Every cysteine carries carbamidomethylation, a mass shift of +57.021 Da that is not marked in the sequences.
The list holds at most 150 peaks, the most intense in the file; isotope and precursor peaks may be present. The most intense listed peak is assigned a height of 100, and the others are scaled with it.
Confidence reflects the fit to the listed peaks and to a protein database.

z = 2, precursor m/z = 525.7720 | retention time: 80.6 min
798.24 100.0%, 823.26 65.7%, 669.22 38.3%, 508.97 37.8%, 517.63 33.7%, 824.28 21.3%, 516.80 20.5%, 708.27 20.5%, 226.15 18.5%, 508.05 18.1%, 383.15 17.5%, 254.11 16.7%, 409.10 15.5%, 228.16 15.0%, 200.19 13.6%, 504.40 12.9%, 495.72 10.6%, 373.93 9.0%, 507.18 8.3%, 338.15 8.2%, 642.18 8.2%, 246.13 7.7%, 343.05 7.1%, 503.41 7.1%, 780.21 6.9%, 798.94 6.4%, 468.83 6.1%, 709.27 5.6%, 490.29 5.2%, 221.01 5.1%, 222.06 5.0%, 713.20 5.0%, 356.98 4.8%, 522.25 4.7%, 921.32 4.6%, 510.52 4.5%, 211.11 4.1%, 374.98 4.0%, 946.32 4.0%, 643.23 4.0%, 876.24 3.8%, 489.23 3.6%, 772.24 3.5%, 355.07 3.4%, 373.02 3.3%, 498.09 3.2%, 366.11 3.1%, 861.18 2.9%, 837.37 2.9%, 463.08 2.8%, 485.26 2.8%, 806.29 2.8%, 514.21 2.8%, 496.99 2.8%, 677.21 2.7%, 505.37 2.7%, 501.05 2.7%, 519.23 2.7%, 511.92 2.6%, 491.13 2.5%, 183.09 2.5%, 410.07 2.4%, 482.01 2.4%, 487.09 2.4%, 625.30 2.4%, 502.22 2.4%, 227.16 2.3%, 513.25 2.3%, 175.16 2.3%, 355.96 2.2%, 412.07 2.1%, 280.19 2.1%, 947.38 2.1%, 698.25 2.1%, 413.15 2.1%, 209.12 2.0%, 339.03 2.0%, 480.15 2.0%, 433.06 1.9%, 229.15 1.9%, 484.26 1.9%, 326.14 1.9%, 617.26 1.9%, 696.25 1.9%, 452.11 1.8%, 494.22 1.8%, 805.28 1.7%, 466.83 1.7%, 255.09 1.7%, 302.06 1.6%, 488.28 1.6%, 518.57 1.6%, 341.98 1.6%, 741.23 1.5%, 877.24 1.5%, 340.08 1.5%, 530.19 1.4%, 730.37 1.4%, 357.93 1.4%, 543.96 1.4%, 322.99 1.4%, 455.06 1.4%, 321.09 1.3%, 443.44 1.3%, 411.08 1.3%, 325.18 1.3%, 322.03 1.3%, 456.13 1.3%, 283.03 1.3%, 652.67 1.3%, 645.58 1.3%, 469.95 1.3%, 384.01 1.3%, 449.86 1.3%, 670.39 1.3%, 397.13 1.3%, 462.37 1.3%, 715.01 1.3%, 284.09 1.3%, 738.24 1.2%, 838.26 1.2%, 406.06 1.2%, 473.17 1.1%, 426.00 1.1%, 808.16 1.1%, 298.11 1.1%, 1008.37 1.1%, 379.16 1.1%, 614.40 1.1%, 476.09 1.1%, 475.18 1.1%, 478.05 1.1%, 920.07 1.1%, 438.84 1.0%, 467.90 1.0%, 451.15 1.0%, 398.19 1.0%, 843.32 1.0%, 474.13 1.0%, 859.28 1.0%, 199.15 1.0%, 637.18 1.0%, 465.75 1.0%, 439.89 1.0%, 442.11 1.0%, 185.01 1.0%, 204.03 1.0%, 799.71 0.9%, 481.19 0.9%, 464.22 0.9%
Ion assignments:
m/z 823.26: y6+
m/z 517.63: parent-NH3++
m/z 824.28: y6+ isotope
m/z 516.80: parent-H2O++
m/z 708.27: y5+
m/z 409.10: y3+
m/z 228.16: b2+
m/z 338.15: y2+
m/z 642.18: b5+
m/z 343.05: b3+
m/z 709.27: y5+ isotope
m/z 713.20: b6+
m/z 522.25: y4+
m/z 643.23: b5+ isotope
m/z 876.24: b7+
m/z 806.29: y6-NH3+
m/z 410.07: y3+ isotope
m/z 625.30: b5-NH3+
m/z 175.16: y1+
m/z 877.24: b7+ isotope
Call: NLDWLAYR (confident, 99%)
PTMs: none; Monoisotopic mass: 1049.5294 Da; Precursor error: +0.0 ppm; Intensity explained: 31%; Cleavages seen: 6 of 7; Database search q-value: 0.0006; Protein match: Tryptophanase (tnaA, Q8XB34); Location: 327-334; Measured neutral mass: 1049.529 Da; Specificity: one end was not made by the enzyme; Order not shown by the fragments: N1-L2

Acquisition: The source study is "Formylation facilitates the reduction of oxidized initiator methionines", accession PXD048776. In terms of species, the sample is from Escherichia coli. Conditions of this sample: method: C18 nanoLC, Orbitrap Fusion Lumos, positive mode, DDA CID. Proteolytic enzyme: trypsin. The experiment used CID for fragmentation. Fragments were measured at unit resolution, so match them within 0.5 m/z.